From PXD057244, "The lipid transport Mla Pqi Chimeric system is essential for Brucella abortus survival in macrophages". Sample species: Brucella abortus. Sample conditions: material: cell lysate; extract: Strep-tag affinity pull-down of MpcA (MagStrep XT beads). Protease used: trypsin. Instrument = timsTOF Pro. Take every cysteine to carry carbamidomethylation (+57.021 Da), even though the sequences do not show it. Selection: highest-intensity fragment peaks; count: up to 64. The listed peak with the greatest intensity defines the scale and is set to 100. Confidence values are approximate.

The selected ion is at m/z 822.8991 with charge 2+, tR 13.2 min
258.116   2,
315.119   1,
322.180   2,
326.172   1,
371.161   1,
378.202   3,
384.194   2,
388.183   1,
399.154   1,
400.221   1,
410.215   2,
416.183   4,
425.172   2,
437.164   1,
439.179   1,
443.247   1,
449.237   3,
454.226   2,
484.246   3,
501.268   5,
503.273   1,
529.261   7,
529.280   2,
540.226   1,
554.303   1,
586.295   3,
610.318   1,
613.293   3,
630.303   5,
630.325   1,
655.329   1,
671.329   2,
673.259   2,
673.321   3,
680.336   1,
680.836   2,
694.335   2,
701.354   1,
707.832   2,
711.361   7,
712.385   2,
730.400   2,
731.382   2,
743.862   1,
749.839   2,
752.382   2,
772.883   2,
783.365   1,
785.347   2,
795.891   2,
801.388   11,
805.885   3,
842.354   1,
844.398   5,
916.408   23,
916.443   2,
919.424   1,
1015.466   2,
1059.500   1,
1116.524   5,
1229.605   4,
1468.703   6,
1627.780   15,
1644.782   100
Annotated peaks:
| m/z | ion |
|---|---|
| 378.202 | y4 |
| 449.237 | y5 +A |
| 586.295 | y6 +H |
| 673.321 | y7 +S |
| 801.388 | y8 +Q |
| 916.408 | y9 +N[Deamidated] |
| 1015.466 | y10 +V |
| 1116.524 | y11 +T |
| 1229.605 | y12 +L |
| 743.862 | y14(2+) +QE |
| 416.183 | b4 |
| 529.261 | b5 +L |
| 630.303 | b6 +T |
| 844.398 | b8 +VN[Deamidated] |
| 1059.500 | b10 +QS |
| 749.839 | b15(2+) |
| 783.365 | y8-H2O |
| 671.329 | y13-NH3(2+) |
| 1468.703 | y14-H2O |
| 399.154 | b4-NH3 |
| 613.293 | b6-NH3 |
| 711.361 | b7-H2O |
| 388.183 | a4 |
| 501.268 | a5 |
| 1644.782 | p |
| 443.247 | int(ELTV) |
Assignment: TGQELTVN[Deamidated]QSHAGSSK, 0.99
Mods: deamidation on N8; Formula: C66H109N21O28; Mass error: +5.2 ppm; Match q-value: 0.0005; Protein match: Hypothetical sulfate ABC transporter, sulfate-binding protein (BruAb1_1330, Q57CH1); Protein positions: 54-69; Protein's organism: Brucella abortus; Measured neutral mass: 1643.784 Da; Residues the ladder does not order: T1-G2, Q3-E4, G13-S15